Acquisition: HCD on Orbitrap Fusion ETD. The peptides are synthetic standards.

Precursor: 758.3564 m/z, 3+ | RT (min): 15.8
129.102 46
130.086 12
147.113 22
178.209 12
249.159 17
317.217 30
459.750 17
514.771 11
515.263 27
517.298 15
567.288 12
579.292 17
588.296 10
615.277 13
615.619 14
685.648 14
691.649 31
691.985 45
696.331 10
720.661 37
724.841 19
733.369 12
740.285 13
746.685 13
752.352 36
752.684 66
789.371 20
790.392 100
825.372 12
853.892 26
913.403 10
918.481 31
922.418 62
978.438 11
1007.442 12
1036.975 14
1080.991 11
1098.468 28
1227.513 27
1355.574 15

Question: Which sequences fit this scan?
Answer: LSTQHEESADEQKGSEAEGLK
Est. probability: 99%
Could also be: none

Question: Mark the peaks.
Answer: [(129.102, "y1-H2O"), (130.086, "y1-NH3"), (147.113, "y1"), (317.217, "y3"), (459.750, "y9^2+"), (514.771, "y10-H2O^2+"), (515.263, "y10-NH3^2+"), (517.298, "y5"), (567.288, "b5"), (579.292, "y11-H2O^2+"), (588.296, "y11^2+"), (691.649, "y19^3+"), (691.985, "y19^3+ isotope"), (696.331, "b6"), (720.661, "y20^3+"), (724.841, "y14^2+"), (733.369, "y7"), (752.352, "prec-H2O^3+"), (752.684, "prec-NH3^3+"), (789.371, "y15^2+"), (790.392, "y8"), (825.372, "b7"), (853.892, "y16^2+"), (913.403, "y17-H2O^2+"), (918.481, "y9"), (922.418, "y17^2+"), (1007.442, "b19^2+"), (1036.975, "y19^2+"), (1098.468, "b10"), (1227.513, "b11"), (1355.574, "b12")]